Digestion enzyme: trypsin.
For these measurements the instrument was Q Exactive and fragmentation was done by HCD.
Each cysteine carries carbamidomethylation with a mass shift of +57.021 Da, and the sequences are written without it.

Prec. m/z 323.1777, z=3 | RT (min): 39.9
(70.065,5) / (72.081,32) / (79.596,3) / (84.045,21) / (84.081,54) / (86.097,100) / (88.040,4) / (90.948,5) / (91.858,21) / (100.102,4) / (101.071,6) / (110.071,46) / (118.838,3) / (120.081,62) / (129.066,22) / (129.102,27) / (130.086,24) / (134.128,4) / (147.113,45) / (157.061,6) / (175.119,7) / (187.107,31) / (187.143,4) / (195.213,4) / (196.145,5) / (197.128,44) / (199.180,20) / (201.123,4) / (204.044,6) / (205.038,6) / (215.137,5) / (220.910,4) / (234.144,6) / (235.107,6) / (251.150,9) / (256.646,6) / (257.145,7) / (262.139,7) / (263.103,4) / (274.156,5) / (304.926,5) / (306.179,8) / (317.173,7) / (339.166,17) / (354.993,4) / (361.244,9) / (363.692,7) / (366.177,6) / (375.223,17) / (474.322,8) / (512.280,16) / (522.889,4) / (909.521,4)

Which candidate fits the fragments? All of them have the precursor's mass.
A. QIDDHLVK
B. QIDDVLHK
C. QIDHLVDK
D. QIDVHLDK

D, that is, QIDVHLDK. b and y ions that find a matching peak: 3 for A, 3 for B, 4 for C and 7 for D.

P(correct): 0.99
Annotated peaks: 147.113 [y1]; 262.139 [y2]; 375.223 [y3]; 512.280 [y4]; 256.646 [y4^2]; 306.179 [y5^2]; 363.692 [y6^2]; 129.102 [y1-18]; 130.086 [y1-17]; 339.166 [b3-18]; 101.071 [a1]; 317.173 [prec-18^3]; 251.150 [HL internal]; 366.177 [HLD internal]; 72.081 [imm V]; 84.045 [imm Q-17]; 84.081 [imm K-17]; 86.097 [imm L/I]; 88.040 [imm D]; 110.071 [imm H]